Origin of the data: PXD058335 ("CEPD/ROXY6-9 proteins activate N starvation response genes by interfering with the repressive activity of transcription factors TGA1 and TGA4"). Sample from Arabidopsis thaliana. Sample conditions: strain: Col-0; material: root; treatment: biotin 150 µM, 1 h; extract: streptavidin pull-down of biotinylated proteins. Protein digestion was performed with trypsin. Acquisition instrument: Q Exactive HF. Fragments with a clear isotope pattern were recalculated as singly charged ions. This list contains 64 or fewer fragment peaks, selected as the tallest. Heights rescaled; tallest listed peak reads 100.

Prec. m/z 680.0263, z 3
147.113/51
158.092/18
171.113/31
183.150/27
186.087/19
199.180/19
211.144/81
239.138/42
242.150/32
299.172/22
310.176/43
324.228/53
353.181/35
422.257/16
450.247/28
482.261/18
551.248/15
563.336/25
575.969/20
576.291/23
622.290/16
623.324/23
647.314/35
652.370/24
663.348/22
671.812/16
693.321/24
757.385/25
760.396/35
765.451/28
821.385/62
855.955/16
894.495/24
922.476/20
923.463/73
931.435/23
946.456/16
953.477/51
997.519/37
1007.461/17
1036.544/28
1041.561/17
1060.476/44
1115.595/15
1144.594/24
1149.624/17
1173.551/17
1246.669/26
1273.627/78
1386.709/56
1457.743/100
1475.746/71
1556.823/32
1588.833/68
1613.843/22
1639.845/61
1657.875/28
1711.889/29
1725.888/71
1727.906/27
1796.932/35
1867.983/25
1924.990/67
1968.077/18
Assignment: none found
Observed mass: 2037.057 Da